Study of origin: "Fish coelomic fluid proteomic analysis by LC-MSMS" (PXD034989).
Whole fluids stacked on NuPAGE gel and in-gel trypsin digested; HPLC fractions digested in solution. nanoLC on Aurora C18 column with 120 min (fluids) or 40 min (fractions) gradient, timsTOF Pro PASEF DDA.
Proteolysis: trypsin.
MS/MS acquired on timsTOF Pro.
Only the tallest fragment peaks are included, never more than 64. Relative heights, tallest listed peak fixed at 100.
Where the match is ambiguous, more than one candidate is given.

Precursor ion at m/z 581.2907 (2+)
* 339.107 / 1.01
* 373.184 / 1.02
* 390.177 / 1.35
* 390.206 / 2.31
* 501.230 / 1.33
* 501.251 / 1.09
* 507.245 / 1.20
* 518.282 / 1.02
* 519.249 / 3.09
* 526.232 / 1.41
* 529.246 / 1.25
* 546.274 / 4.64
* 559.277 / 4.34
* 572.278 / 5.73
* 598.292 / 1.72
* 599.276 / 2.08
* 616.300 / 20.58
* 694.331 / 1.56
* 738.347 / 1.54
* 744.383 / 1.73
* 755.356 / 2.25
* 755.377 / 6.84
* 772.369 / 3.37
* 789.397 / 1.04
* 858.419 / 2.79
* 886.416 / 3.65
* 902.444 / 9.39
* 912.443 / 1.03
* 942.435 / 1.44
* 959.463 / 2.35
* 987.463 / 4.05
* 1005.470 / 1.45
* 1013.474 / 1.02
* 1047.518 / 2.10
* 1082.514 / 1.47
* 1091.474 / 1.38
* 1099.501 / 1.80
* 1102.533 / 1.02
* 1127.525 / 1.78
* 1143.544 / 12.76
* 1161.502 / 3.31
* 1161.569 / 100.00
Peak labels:
| m/z | ion |
|---|---|
| 390.206 | y3 +NTR |
| 519.249 | y4 +E |
| 616.300 | y5 +P |
| 1047.518 | y8 +QFR |
| 390.177 | b3 +NQF |
| 546.274 | b4 +R |
| 772.369 | b6 +PE |
| 886.416 | b7 +N |
| 987.463 | b8 +T |
| 373.184 | y3-NH3 |
| 501.251 | y4-H2O |
| 598.292 | y5-H2O |
| 599.276 | y5-NH3 |
| 755.377 | y6-NH3 |
| 902.444 | y7-NH3 |
| 529.246 | b4-NH3 |
| 755.356 | b6-NH3 |
| 518.282 | a4 |
| 858.419 | a7 |
| 959.463 | a8 |
| 572.278 | prec-H2O++ |
| 1161.569 | prec |
Best match: NQFRPENTR 99%
Mods: none
Elemental formula: C48H76N18O16
Calculated monoisotopic mass: 1160.5687 Da
Error: -1.6 ppm
Cleavages seen: 7 of 8
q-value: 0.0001
Observed mass: 1160.567 Da